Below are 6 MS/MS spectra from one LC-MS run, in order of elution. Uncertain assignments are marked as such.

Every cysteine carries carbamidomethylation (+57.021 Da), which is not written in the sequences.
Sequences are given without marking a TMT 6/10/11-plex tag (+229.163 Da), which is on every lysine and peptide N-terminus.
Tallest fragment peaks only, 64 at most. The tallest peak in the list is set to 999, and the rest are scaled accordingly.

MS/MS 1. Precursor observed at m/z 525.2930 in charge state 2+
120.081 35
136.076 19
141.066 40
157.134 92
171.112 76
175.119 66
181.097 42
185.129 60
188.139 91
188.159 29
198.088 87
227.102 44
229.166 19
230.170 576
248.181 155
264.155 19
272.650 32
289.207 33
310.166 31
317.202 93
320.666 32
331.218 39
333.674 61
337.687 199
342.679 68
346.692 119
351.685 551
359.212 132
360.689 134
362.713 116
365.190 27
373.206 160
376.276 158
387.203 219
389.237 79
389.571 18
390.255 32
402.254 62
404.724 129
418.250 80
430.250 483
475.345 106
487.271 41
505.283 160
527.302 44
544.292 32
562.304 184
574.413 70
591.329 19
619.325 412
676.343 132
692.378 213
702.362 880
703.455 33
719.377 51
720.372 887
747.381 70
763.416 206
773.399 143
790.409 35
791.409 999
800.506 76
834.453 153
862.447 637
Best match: no peptide assigned

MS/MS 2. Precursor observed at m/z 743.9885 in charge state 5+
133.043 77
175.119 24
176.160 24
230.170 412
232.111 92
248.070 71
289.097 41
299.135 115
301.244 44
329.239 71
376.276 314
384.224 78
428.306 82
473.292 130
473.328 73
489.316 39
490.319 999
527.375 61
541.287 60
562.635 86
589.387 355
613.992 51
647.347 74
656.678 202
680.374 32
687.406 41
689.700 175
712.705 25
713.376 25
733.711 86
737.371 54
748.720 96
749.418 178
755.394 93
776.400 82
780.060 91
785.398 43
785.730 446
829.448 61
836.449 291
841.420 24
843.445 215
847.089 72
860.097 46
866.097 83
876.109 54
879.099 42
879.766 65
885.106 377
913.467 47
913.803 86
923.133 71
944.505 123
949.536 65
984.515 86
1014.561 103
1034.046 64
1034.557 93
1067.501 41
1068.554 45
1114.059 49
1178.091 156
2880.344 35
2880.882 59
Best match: VVVCQEHSCKPGQVCQPSGGILSCVNK selected as M+1 - high, 99%
Theoretical neutral mass: 3713.9082 Da; Explained intensity: 76%; Cleavages seen: 21 of 26; Species: Homo sapiens
Matched peaks:
  490.32 y(2)
  785.73 b(16)+++
  230.17 tag ion
  885.11 b(20)+++
  589.39 y(3)
  376.28 y(1)
  836.45 y(5)
  843.45 b(10)++
  656.68 b(13)+++
  749.42 y(4)
  689.70 b(14)+++
  1178.09 b(16)++
  473.29 y(2)-NH3
  944.51 b(6)
  299.14 internal PSGG
  1034.56 b(14)++ M+1
  562.64 b(10)+++
  984.52 b(13)++
  866.10 b(19)+++
  428.31 b(2)
  133.04 Imm-C(cam)
  847.09 b(18)+++
  248.07 internal SC
  329.24 b(1)
  949.54 y(6)
  1034.05 b(14)++
  527.38 b(3)
  541.29 b(7)++
  613.99 b(12)+++
  1114.06 b(15)++
  301.24 a(1)
  687.41 b(4)
  289.10 internal CQ

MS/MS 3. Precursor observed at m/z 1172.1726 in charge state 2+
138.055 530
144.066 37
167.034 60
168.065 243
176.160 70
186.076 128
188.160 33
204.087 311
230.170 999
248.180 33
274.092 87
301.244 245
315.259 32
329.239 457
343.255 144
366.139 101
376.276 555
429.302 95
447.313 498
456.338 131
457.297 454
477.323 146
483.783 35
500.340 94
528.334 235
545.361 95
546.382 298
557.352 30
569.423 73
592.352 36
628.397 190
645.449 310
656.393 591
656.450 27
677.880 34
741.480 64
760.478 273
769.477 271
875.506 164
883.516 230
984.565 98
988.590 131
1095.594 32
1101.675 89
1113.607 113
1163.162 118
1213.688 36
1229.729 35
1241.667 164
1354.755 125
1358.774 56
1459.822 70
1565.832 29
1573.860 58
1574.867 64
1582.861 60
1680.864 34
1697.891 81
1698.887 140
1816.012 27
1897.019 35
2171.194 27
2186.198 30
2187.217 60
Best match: VQAQLNTEQLLDDVVAK selected as M+1 - high, 99%
Theoretical neutral mass: 2341.3259 Da; Explained intensity: 74%; Cleavages seen: 16 of 16; Species: Homo sapiens
Matched peaks:
  230.17 tag ion
  656.39 b(4)
  376.28 y(1)
  447.31 y(2)
  329.24 b(1)
  457.30 b(2)
  645.45 y(4)
  546.38 y(3)
  760.48 y(5)
  769.48 b(5)
  301.24 a(1)
  528.33 b(3)
  883.52 b(6)
  628.40 a(4)
  1241.67 b(9)
  875.51 y(6)
  1698.89 b(13) M+1
  988.59 y(7)
  1354.76 b(10)
  1163.16 precursor-NH3++
  1113.61 b(8)
  984.57 b(7)
  429.30 a(2)
  500.34 a(3)
  1101.68 y(8)
  1697.89 b(13)
  1459.82 y(11)
  1574.87 y(12) M+1
  741.48 a(5)
  1582.86 b(12)
  1573.86 y(12)
  1358.77 y(10)
  1229.73 y(9)
  1680.86 b(13)-NH3
  1095.59 b(8)-H2O
  1565.83 b(12)-NH3

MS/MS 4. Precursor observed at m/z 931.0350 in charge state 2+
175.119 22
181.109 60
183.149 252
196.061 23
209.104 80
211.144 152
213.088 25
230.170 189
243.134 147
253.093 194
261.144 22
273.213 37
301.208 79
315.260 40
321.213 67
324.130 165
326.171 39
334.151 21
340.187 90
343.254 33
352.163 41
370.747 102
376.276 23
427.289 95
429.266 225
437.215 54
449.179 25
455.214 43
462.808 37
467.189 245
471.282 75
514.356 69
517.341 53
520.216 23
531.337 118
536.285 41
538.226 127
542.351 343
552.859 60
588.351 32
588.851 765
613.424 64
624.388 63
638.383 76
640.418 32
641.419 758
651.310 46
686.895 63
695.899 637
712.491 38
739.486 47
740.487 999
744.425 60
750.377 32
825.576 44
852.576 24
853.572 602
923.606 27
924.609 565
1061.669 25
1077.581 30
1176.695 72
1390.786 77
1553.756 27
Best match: AQLVVIAHDVDPIEL - high, 99%
Theoretical neutral mass: 1860.0560 Da; Precursor error: -0.3 ppm; Explained intensity: 88%; Cleavages seen: 13 of 14; Species: Homo sapiens
Matched peaks:
  740.49 b(5)
  588.85 b(9)++
  641.42 b(4)
  695.90 b(11)++
  853.57 b(6)
  924.61 b(7)
  542.35 b(3)
  183.15 internal PI-CO
  467.19 internal HDVD
  429.27 b(2)
  253.09 internal HD
  230.17 tag ion
  324.13 internal AHD
  211.14 internal PI
  243.13 y(2)-H2O
  531.34 b(8)++
  340.19 internal PIE
  209.10 internal AH
  301.21 b(1)
  1390.79 b(11)
  638.38 b(10)++
  471.28 y(4)
  1176.70 b(9)
  514.36 a(3)
  613.42 a(4)
  624.39 b(4)-NH3
  686.90 b(11)-H2O++
  744.43 b(12)++
  181.11 internal AH-CO
  437.22 internal IAHD
  825.58 a(6)
  455.21 internal DPIE
  352.16 internal HDV
  326.17 internal DPI
  712.49 a(5)
  273.21 a(1)
  1061.67 b(8)
  213.09 internal DP
  261.14 y(2)

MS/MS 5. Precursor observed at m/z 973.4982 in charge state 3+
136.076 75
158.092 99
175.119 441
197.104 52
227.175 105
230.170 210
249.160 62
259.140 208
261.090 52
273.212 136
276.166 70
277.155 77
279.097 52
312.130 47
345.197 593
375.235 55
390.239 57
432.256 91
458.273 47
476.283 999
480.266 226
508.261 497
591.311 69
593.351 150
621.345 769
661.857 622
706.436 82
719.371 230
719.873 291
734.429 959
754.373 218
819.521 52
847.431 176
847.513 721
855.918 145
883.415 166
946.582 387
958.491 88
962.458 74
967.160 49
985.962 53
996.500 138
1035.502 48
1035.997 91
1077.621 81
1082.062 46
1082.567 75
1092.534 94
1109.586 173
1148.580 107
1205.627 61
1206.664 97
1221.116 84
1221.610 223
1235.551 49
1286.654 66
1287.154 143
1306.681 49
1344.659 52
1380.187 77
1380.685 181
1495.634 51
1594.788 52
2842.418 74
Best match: DYLLLVMEGTDDGRLLEYDTVTR selected as M+2 - high, 99%
Theoretical neutral mass: 2915.4789 Da; Explained intensity: 88%; Cleavages seen: 19 of 22; Species: Homo sapiens
Matched peaks:
  476.28 y(4)
  734.43 b(4)
  621.35 b(3)
  847.51 b(5)
  661.86 y(11)++
  345.20 b(1)
  508.26 b(2)
  175.12 y(1)
  946.58 b(6)
  719.87 y(12)++ M+1
  719.37 y(12)++
  480.27 a(2)
  1221.61 b(19)++ M+1
  754.37 y(6)
  230.17 tag ion
  259.14 y(2)-NH3
  1109.59 y(9)
  883.42 y(7)
  593.35 a(3)
  855.92 y(15)++
  1287.15 y(22)++ M+1
  996.50 y(8)
  1148.58 y(20)++
  227.18 internal LL
  158.09 y(1)-NH3
  1206.66 b(8)
  1036.00 y(18)++ M+1
  1221.12 b(19)++
  706.44 a(4)
  1077.62 b(7)
  277.16 internal YL
  136.08 Imm-Y
  1082.57 b(17)++ M+1
  276.17 y(2)
  591.31 y(5)
  1286.65 y(22)++
  249.16 internal YL-CO
  390.24 internal YLL
  375.24 y(3)
  985.96 y(17)++
  279.10 internal YD
  261.09 internal ME
  819.52 a(5)
  1594.79 b(12)
  967.16 precursor-NH3+++
  1035.50 y(18)++
  458.27 y(4)-H2O
  1082.06 b(17)++

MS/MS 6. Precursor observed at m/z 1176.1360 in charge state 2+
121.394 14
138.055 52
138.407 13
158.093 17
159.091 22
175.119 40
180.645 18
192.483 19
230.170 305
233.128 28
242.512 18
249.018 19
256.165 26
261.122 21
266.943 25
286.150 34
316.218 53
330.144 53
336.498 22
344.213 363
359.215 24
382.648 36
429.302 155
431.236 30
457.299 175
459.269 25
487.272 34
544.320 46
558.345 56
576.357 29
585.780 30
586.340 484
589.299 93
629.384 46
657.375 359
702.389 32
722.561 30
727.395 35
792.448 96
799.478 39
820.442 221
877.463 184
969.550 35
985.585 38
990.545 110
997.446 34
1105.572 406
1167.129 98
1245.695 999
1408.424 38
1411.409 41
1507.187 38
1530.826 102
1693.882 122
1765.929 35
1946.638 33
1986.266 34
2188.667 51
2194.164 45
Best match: NLEAYGLDPYSVAAILQQR selected as M+1 - high, 99%
Theoretical neutral mass: 2349.2532 Da; Explained intensity: 81%; Cleavages seen: 13 of 18; Species: Homo sapiens
Matched peaks:
  1245.70 y(11)
  586.34 b(3)
  1105.57 b(8)
  344.21 b(1)
  657.38 b(4)
  230.17 tag ion
  820.44 b(5)
  877.46 b(6)
  457.30 b(2)
  429.30 a(2)
  990.55 b(7)
  1530.83 y(14)
  1167.13 precursor-NH3++
  792.45 a(5)
  589.30 internal PYSVAA
  558.35 a(3)
  316.22 a(1)
  544.32 y(4)
  629.38 a(4)
  175.12 y(1)
  799.48 y(7)
  985.59 y(9)
  286.15 y(2)-NH3
  431.24 y(3)
  233.13 internal PY-CO
  256.17 internal AAI
  261.12 internal PY
  158.09 y(1)-NH3

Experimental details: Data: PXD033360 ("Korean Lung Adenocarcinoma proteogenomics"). This sample is of Homo sapiens origin. Sample conditions: material: lung tissue; clinical group: never-smoker lung adenocarcinoma without EGFR or ALK alteration; extract: tryptic peptides, high-pH reversed-phase fraction, global proteome; fraction: 13. Digestion enzyme: trypsin. Acquisition: HCD on Q Exactive.